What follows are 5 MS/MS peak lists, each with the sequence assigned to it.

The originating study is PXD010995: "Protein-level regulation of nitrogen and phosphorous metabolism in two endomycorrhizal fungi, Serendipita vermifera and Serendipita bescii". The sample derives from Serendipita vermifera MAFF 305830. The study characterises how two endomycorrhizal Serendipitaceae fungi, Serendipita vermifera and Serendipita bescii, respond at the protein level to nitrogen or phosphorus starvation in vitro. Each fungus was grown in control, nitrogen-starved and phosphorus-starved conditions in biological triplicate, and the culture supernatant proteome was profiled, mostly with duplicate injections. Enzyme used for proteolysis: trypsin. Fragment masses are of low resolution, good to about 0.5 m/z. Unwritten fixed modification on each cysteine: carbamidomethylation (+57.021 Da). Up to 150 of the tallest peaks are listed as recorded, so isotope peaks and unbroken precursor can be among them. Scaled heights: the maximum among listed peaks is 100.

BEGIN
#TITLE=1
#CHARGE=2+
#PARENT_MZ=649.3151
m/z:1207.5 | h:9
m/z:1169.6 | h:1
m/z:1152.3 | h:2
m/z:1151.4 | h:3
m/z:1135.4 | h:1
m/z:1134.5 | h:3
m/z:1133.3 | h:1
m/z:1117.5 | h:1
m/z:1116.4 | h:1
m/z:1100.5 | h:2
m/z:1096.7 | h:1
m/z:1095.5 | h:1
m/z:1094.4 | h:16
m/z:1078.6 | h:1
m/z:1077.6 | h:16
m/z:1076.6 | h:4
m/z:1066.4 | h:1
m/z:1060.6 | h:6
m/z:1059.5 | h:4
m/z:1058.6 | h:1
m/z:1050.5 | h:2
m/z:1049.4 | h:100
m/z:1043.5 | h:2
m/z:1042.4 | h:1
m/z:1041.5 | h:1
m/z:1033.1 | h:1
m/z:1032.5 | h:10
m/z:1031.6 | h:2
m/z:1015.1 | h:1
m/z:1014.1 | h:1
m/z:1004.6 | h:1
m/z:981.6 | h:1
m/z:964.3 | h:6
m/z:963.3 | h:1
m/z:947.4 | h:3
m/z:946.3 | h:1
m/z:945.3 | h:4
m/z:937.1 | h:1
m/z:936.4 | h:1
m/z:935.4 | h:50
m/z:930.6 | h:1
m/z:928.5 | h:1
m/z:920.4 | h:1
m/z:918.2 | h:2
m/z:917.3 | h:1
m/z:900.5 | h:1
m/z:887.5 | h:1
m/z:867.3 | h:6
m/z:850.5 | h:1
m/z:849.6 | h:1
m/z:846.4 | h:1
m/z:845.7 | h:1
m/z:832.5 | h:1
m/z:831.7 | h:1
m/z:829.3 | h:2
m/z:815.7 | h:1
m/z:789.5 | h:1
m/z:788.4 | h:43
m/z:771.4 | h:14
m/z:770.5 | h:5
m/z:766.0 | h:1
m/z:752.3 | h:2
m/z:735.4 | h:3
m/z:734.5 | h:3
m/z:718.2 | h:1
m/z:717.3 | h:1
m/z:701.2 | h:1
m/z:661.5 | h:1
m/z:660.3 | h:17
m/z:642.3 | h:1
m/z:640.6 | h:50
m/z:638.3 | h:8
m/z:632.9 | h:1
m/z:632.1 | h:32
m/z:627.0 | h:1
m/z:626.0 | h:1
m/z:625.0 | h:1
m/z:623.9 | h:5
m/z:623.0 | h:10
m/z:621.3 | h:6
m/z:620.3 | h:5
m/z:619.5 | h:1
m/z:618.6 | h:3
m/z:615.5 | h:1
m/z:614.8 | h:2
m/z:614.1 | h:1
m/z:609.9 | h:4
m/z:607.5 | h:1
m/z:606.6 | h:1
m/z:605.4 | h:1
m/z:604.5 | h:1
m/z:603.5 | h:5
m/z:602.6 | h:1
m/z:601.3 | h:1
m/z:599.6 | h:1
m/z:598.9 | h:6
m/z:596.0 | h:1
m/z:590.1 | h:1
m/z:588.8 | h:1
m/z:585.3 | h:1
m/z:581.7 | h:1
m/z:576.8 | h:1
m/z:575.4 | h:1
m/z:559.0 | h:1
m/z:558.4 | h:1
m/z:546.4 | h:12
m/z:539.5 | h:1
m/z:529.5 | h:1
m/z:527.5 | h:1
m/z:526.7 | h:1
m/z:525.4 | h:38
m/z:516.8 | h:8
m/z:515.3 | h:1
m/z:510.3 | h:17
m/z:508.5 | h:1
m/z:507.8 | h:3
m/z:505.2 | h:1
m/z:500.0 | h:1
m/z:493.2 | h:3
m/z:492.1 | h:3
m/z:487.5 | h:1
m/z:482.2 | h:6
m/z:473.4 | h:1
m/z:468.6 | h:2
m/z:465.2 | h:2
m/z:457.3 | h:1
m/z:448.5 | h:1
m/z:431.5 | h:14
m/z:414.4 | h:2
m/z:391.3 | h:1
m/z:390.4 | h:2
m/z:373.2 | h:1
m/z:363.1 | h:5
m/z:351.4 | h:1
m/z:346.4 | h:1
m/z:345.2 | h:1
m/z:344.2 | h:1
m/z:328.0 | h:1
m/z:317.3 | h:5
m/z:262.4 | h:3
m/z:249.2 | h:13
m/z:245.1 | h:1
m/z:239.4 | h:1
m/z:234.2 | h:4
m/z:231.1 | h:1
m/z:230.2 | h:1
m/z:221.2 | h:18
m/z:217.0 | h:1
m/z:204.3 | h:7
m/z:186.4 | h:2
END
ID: TFNFQNDNLGK
Estimated confidence: very high, 99%
Annotated peaks: 221.2 a2 | 249.2 b2 | 317.3 y3 | 363.1 b3 | 482.2 a4 | 492.1 b4-H2O | 493.2 b4-NH3 | 510.3 b4 | 525.4 y9++ | 546.4 y5 | 598.9 y10++ | 620.3 b5-H2O | 621.3 b5-NH3 | 638.3 b5 | 640.6 precursor-H2O++ | 660.3 y6 | 661.5 y6 13C | 770.5 y7-H2O | 771.4 y7-NH3 | 788.4 y7 | 789.5 y7 13C | 867.3 b7 | 935.4 y8 | 936.4 y8 13C | 964.3 b8-NH3 | 1031.6 y9-H2O | 1032.5 y9-NH3 | 1049.4 y9 | 1050.5 y9 13C | 1076.6 b9-H2O | 1077.6 b9-NH3 | 1078.6 b9-NH3 13C | 1094.4 b9 | 1095.5 b9 13C | 1134.5 b10-NH3 | 1135.4 b10-NH3 13C | 1151.4 b10 | 1152.3 b10 13C

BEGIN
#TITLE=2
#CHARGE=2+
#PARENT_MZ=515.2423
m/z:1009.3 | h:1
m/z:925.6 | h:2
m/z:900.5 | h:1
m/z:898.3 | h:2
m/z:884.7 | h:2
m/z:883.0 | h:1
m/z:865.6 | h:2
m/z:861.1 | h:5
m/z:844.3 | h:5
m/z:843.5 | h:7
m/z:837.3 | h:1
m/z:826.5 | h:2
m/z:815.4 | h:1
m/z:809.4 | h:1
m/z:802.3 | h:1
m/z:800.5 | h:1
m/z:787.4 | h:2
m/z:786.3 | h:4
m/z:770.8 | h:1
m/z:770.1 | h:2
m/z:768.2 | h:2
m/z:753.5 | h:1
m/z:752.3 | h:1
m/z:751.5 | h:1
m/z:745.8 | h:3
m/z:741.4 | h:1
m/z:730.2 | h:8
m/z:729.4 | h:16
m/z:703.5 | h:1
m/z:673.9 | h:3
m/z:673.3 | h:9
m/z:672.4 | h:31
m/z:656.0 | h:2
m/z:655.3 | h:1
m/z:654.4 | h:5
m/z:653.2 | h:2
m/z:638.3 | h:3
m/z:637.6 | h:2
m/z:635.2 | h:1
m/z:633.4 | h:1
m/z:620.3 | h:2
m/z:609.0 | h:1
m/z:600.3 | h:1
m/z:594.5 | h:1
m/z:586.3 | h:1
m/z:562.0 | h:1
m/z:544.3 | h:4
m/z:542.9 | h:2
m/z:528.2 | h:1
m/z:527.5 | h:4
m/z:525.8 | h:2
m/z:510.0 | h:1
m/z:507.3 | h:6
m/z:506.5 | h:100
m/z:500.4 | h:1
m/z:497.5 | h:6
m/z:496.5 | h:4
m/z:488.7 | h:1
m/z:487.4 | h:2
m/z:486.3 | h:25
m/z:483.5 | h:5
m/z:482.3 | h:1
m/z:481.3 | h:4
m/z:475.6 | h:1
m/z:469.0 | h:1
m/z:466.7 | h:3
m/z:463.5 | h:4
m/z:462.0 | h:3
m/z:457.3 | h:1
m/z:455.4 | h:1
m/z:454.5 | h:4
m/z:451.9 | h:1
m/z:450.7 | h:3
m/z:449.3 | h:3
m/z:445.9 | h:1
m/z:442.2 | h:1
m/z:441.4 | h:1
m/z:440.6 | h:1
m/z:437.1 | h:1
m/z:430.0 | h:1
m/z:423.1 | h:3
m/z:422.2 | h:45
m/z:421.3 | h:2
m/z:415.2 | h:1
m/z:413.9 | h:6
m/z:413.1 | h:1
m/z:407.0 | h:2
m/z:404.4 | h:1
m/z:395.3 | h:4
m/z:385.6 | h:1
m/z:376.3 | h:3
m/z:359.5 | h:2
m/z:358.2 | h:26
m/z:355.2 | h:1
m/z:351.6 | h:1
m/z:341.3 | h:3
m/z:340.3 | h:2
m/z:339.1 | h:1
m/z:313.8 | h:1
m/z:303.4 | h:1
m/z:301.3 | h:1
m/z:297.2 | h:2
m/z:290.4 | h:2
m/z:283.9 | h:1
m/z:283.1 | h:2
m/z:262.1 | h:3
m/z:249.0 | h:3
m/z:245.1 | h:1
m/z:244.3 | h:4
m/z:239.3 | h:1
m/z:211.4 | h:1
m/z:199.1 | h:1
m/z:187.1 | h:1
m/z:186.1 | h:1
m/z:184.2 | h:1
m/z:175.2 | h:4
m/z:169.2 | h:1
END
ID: DANGWQNPK
Estimated confidence: very high, 99%
Annotated peaks: 244.3 y2 | 358.2 b4 or y3 | 422.2 y7++ | 486.3 y4 | 487.4 y4 13C | 506.5 precursor-H2O++ | 544.3 b5 | 672.4 y5 | 673.3 y5 13C | 729.4 y6 | 786.3 b7 | 787.4 b7 13C | 843.5 y7

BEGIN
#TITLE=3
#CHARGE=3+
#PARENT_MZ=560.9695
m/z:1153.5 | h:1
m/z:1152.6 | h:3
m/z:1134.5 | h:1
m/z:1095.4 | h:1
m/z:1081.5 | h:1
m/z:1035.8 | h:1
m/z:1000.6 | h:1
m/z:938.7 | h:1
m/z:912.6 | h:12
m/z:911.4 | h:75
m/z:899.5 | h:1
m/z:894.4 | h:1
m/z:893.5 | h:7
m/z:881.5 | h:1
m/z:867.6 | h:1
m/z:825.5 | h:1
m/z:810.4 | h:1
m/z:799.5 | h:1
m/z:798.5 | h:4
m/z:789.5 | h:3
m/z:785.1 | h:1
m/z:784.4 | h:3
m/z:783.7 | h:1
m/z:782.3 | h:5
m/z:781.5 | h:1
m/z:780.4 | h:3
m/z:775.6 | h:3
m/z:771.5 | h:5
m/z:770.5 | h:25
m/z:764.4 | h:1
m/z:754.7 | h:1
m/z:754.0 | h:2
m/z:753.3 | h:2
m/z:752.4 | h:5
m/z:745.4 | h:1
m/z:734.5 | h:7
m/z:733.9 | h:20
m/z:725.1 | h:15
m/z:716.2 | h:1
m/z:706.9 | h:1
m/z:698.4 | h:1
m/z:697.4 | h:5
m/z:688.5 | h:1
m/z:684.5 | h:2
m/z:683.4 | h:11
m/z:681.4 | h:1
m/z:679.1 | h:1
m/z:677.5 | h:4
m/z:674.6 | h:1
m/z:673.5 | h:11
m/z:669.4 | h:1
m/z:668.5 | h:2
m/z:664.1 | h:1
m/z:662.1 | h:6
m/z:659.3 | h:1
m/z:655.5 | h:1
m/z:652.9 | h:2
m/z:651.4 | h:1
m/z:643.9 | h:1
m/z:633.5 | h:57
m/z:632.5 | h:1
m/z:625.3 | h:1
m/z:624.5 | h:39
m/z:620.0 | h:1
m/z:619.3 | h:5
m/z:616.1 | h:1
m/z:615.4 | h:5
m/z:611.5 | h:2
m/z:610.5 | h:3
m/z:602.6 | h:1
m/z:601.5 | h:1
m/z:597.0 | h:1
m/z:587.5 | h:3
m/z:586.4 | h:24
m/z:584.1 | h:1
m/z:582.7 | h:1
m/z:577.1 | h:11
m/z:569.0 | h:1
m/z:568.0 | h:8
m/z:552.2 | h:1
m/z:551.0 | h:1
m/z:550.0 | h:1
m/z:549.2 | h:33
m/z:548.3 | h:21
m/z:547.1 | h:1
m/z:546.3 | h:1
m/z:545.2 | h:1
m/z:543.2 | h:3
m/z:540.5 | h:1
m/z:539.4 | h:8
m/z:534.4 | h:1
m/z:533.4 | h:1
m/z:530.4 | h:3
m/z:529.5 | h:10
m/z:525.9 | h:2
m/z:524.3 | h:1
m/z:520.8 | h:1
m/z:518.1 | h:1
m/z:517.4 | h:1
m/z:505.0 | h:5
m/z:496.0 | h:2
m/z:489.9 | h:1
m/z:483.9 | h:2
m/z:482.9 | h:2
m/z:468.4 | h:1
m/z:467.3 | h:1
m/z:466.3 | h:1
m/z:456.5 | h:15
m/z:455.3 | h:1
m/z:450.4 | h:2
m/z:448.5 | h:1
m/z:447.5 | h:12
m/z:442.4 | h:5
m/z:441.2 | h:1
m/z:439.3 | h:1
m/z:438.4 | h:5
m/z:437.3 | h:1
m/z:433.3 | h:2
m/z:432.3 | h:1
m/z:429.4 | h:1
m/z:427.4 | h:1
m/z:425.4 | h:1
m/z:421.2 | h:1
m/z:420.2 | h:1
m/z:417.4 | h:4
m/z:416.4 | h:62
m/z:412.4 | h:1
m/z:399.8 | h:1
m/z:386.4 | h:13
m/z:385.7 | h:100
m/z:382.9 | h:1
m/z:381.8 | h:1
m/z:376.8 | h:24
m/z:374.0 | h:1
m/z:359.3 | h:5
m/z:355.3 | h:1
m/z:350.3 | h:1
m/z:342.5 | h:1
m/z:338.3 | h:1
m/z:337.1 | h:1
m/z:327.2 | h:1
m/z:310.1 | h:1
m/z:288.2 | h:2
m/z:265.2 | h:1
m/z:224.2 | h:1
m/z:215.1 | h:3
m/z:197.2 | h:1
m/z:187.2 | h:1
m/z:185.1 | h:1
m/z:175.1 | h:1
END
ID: LTLSHETEPSGIGALR
Estimated confidence: very high, 99%
Annotated peaks: 215.1 b2 | 288.2 y2 | 359.3 y3 | 376.8 y8-H2O++ | 385.7 y8++ | 416.4 y4 | 417.4 y4 13C | 447.5 b8-H2O++ | 456.5 b8++ | 505.0 b9++ | 529.5 y5 | 530.4 y5 13C | 539.4 b10-H2O++ | 548.3 b10++ | 568.0 b11-H2O++ | 577.1 b11++ | 586.4 y6 | 587.5 y6 13C | 624.5 b12-H2O++ | 633.5 b12++ | 662.1 b13++ | 673.5 y7 | 674.6 y7 13C | 677.5 y13++ | 697.4 b14++ | 725.1 y14-H2O++ | 733.9 y14++ | 770.5 y8 | 771.5 y8 13C | 782.3 b7 | 893.5 b8-H2O | 894.4 b8-H2O 13C | 911.4 b8 | 912.6 b8 13C | 1152.6 b11 | 1153.5 b11 13C

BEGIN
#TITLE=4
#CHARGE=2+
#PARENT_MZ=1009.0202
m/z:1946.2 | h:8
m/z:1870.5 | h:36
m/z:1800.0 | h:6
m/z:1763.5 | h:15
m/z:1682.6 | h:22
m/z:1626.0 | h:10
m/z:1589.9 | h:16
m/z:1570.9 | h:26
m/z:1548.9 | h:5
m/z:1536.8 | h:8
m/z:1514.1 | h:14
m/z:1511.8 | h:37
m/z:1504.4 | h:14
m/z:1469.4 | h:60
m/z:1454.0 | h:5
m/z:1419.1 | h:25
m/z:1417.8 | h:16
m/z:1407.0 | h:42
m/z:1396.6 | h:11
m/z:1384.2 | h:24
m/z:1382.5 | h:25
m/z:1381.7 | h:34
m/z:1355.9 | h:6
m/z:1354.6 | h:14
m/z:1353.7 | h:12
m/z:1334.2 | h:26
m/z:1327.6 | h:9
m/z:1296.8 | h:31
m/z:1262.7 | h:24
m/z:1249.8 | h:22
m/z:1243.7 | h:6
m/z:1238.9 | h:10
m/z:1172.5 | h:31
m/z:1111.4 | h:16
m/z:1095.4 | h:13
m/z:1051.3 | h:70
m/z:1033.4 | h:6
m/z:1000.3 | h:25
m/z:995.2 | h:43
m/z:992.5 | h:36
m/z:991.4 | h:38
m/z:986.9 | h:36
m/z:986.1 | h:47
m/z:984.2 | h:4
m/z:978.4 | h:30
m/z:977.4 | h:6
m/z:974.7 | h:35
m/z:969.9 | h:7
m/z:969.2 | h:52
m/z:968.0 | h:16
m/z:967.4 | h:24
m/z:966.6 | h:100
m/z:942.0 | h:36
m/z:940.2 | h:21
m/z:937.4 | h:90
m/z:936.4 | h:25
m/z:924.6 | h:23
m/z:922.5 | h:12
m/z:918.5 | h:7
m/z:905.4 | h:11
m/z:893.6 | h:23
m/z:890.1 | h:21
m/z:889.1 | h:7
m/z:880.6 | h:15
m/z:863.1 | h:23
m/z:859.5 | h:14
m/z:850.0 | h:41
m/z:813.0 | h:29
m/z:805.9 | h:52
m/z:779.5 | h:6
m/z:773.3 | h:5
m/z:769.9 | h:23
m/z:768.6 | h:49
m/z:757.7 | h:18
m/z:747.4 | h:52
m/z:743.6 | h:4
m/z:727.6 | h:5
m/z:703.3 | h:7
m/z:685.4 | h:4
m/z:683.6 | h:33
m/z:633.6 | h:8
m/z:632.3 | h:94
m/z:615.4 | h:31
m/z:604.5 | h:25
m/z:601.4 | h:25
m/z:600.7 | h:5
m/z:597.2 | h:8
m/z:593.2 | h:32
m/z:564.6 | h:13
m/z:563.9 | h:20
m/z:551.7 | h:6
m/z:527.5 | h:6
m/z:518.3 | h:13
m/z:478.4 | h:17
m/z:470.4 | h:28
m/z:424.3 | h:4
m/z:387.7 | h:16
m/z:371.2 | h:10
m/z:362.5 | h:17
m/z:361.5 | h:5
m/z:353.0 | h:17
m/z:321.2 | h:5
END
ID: TFGSISAGSNEPTPASPVVAK
Estimated confidence: very high, 99%
Annotated peaks: 478.4 a5 | 593.2 b6 | 703.3 b8-H2O | 768.6 y8 | 813.0 y17++ | 905.4 b10-NH3 | 922.5 b10 | 966.6 y10 | 967.4 y10 13C | 1000.3 precursor-H2O++ | 1033.4 b11-H2O | 1051.3 b11 | 1249.8 b13 | 1296.8 y13 | 1353.7 y14 | 1417.8 b15 | 1511.8 y16 | 1800.0 b19

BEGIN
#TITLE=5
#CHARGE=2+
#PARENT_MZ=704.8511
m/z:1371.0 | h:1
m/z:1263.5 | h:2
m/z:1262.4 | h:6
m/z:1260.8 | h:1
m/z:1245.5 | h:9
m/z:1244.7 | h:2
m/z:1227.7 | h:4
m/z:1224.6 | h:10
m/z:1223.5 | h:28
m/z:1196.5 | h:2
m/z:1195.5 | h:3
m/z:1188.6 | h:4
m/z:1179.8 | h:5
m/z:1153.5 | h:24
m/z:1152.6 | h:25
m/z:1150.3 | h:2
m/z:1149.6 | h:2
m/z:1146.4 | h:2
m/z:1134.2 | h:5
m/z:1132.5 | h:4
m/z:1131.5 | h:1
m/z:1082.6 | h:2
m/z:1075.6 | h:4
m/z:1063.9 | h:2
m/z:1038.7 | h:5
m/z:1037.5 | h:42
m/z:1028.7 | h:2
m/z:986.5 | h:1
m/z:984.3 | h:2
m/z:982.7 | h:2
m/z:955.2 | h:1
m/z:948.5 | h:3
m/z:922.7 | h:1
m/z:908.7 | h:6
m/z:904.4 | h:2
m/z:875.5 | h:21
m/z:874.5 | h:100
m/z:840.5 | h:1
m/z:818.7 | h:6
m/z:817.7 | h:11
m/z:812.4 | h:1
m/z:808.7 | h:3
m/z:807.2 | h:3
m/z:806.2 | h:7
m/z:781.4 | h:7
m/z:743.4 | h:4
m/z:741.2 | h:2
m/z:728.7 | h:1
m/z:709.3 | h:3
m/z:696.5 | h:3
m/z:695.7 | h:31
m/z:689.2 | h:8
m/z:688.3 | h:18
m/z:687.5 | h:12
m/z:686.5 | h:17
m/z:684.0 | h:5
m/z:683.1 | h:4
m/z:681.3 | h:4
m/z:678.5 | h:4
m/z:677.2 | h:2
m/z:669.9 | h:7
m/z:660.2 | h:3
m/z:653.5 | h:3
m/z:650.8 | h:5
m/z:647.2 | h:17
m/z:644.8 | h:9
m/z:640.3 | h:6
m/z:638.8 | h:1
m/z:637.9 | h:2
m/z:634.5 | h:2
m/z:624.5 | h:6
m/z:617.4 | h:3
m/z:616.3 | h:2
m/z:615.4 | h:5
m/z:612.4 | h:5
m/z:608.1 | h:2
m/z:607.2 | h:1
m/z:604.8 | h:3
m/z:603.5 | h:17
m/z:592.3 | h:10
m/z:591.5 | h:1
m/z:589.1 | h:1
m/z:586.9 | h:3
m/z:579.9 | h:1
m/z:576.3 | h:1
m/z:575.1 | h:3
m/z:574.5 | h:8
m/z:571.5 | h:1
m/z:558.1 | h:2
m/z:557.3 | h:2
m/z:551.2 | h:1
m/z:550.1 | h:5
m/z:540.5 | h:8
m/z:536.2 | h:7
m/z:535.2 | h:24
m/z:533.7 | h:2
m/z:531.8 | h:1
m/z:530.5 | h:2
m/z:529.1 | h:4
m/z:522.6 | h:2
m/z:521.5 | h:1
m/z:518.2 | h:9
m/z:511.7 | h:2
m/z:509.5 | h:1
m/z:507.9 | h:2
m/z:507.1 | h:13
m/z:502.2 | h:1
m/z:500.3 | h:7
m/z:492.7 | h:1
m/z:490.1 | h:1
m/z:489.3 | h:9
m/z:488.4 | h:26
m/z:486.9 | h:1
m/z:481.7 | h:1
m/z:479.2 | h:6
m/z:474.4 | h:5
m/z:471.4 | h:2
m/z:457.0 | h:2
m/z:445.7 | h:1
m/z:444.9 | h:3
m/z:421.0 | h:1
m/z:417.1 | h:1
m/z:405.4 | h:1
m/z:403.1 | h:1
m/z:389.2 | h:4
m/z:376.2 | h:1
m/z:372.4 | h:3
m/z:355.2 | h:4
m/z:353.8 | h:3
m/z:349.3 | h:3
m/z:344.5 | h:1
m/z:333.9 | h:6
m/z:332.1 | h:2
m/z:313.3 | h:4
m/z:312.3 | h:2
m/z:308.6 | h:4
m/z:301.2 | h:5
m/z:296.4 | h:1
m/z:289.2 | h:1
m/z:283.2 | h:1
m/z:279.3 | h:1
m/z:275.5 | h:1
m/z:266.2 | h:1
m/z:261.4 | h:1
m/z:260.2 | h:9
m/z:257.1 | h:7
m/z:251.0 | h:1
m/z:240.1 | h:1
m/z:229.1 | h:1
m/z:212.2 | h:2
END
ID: ANADYGITDDLLK
Estimated confidence: very high, 99%
Annotated peaks: 257.1 b3 | 260.2 y2 | 488.4 y4 | 489.3 y4 13C | 507.1 a5 | 518.2 b5-NH3 | 535.2 b5 | 536.2 b5 13C | 592.3 b6 | 603.5 y5 or y11-H2O++ | 688.3 b7-NH3 | 689.2 b7-NH3 13C | 695.7 precursor-H2O++ | 874.5 y8 | 875.5 y8 13C | 1037.5 y9 | 1038.7 y9 13C | 1132.5 b11-NH3 | 1152.6 y10 | 1223.5 y11 | 1224.6 y11 13C | 1245.5 b12-NH3